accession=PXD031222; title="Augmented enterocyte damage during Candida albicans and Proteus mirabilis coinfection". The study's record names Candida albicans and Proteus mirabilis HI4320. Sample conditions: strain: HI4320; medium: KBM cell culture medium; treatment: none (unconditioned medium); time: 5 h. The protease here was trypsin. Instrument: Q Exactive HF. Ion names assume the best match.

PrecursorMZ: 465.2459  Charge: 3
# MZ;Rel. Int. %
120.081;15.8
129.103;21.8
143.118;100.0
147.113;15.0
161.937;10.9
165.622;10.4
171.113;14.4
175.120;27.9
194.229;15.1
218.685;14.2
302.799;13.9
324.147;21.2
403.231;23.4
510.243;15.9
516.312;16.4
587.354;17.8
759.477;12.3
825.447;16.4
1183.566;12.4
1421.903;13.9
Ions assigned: 175.120 is y1, 403.231 is y3, 516.312 is y4, 587.354 is y5, 324.147 is b2, 510.243 is b4
Leading candidate: HWVSPAEAIVER (firm, 99%)
Mods: none
Calculated monoisotopic mass: 1392.7150 Da
Matched intensity: 30%
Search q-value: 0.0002
Organism: Proteus mirabilis